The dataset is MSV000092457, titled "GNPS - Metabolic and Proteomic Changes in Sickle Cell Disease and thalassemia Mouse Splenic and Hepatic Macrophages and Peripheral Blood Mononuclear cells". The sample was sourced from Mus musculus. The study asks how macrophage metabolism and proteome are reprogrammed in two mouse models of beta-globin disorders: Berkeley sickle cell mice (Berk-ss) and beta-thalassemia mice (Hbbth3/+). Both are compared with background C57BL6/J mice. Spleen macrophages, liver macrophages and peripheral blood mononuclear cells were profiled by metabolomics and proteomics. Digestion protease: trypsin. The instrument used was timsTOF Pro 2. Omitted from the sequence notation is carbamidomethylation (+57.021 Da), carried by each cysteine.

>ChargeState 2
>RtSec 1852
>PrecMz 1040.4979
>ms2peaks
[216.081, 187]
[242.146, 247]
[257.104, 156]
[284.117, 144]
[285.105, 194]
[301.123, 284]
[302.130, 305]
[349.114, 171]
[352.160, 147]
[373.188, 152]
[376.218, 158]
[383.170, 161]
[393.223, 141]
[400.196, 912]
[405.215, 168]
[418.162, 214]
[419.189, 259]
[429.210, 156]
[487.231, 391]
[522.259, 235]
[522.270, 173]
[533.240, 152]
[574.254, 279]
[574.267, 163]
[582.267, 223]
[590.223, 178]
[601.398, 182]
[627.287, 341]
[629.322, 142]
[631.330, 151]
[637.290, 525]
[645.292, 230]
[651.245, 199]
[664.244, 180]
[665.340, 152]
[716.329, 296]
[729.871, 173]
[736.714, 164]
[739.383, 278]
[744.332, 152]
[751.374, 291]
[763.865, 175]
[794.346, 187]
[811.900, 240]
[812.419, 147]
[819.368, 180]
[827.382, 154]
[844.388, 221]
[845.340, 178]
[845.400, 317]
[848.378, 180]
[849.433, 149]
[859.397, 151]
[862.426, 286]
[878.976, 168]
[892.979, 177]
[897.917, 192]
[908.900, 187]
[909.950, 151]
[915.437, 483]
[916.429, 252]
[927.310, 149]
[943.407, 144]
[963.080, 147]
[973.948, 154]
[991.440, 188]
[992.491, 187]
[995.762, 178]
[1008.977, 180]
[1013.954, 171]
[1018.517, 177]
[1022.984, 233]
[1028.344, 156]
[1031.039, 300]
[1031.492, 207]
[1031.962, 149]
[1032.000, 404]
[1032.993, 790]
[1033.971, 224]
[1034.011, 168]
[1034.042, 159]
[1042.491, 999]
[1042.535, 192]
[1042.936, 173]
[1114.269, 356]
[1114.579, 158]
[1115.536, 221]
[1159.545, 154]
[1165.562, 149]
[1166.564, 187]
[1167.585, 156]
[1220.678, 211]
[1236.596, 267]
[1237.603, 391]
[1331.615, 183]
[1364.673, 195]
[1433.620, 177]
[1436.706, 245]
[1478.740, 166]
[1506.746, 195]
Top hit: YHVSSAAQAGCVVLDEAFR
Confidence: 99%
Alternatives: none close
PTMs: only the fixed ones
Molecular formula: C90H138N26O29S
Precursor mass error: -1.5 ppm
Matched intensity: 27%
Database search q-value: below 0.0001
Measured neutral mass: 2078.981 Da
Ion assignments: 400.196 [b_3], 637.290 [y_5], 915.437 [b_9], 1032.000 [parent-NH3++], 487.231 [b_4], 1237.603 [y_11 iso1], 627.287 [b_6-H2O], 716.329 [b_7], 1236.596 [y_11], 645.292 [b_6], 844.388 [b_8], 1031.492 [parent-H2O++], 1364.673 [y_12], 1506.746 [y_14], 1166.564 [y_10 iso1], 522.270 [y_4], 574.267 [b_5], 827.382 [b_8-NH3], 849.433 [y_7], 1165.562 [y_10], 393.223 [y_3]